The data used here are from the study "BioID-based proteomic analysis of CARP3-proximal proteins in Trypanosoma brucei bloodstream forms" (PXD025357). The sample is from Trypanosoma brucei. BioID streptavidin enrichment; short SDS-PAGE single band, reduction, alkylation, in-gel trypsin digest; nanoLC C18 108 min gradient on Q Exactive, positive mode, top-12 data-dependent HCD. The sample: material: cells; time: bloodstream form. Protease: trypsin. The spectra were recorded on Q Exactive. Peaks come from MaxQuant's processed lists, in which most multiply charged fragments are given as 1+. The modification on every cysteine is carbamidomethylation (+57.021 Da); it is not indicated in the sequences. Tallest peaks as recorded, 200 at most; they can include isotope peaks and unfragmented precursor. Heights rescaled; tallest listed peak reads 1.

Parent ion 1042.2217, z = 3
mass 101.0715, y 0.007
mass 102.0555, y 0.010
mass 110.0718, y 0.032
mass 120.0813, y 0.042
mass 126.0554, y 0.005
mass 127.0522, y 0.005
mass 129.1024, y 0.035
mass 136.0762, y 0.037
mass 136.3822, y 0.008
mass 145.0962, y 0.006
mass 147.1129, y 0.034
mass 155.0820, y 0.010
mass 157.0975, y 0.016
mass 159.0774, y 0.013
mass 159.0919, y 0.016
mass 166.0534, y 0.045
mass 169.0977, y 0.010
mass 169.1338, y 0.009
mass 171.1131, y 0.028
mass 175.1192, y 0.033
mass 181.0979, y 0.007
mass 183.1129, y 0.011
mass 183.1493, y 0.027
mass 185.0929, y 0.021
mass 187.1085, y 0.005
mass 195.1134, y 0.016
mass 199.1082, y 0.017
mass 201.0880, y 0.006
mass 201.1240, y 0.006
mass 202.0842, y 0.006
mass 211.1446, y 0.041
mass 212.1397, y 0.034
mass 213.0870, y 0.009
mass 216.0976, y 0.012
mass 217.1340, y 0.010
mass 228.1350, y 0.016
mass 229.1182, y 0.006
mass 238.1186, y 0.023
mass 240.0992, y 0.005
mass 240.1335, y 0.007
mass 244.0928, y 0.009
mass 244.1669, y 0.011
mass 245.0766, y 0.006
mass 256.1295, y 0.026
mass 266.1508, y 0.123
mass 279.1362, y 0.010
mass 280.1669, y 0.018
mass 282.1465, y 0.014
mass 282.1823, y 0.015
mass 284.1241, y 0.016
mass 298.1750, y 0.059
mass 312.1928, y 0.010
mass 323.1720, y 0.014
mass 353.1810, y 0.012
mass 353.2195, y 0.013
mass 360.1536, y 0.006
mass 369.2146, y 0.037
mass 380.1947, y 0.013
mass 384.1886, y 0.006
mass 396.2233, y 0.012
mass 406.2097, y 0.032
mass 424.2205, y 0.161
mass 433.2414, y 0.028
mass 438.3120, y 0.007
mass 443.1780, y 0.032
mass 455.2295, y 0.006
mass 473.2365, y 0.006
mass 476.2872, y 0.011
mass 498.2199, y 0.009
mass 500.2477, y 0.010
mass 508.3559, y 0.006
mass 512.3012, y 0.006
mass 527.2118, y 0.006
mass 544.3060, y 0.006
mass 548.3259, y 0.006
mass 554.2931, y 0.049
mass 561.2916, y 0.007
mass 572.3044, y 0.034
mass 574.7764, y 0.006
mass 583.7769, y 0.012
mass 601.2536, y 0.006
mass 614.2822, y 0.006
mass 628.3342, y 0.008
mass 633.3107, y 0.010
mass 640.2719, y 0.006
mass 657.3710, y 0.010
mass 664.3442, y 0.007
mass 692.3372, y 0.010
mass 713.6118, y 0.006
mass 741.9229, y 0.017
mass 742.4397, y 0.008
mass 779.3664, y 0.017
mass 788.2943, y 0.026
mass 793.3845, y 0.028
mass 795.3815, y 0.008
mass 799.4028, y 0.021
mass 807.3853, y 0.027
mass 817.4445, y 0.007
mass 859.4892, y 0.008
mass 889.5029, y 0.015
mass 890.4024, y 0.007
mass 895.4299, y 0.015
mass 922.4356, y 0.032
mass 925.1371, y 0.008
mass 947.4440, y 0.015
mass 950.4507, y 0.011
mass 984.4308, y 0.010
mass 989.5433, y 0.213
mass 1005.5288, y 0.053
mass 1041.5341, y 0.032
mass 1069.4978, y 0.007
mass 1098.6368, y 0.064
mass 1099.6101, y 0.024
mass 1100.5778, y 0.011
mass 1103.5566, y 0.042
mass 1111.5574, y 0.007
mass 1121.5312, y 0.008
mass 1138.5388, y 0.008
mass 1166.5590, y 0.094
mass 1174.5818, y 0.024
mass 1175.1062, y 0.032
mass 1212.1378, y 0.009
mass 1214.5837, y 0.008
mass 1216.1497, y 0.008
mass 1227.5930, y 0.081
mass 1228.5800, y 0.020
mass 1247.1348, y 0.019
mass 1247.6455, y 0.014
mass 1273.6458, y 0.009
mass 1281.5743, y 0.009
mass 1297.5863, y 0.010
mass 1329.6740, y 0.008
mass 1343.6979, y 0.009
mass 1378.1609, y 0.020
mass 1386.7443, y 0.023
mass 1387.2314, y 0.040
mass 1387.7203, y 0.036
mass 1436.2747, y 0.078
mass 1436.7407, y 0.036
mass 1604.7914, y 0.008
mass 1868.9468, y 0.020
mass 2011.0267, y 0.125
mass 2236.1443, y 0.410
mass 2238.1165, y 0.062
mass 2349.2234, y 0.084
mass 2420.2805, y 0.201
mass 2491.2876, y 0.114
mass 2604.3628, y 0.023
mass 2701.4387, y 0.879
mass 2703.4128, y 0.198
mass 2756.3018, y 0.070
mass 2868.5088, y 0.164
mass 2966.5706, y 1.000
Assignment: TGPPAPLAALPEPWEDRLDAPIAVSNTLGR
Confidence: 0.90
Alternatives: none
Chemical formula: C140H222N38O43; Calculated mass: 3123.6353 Da; Bonds covered: 14 of 29; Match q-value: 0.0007; Protein's organism: Trypanosoma brucei; Order not fixed by the main ion series: T1-G2, P11-E12, P13-D16, R17-D19, A20-I22, A23-G29
Peak identities: 2966.5706: y28, 2701.4387: y25, 2236.1443: y20, 2420.2805: y22, 424.2205: b5, 266.1508: internal PPA, 2491.2876: y23, 2349.2234: y21, 1098.6368: y11, 1005.5288: y18 2+, 211.1446: internal PL, 175.1192: y1, 1175.1062: y21 2+, 406.2097: b5-H2O, 171.1131: internal AV, 183.1493: internal PL-CO, 256.1295: b3, 2604.3628: y24, 238.1186: b3-H2O, 1386.7443: y26 2+, 741.9229: y14 2+, 228.1350: a3, 195.1134: internal PP, 159.0919: imm. W, 284.1241: internal DAP, 889.5029: b10, 282.1823: internal APL, 323.1720: internal GPPA, 353.2195: internal APLA, 159.0774: b2, 396.2233: a5, 216.0976: internal NT, 353.1810: b4, 476.2872: internal PPAPL, 102.0555: imm. E, 169.0977: internal PA, 155.0820: internal GP, 500.2477: internal DRLD, 817.4445: y8, 229.1182: internal LD, 202.0842: internal SN, 201.1240: internal LD-CO, 245.0766: internal ED, 187.1085: internal VS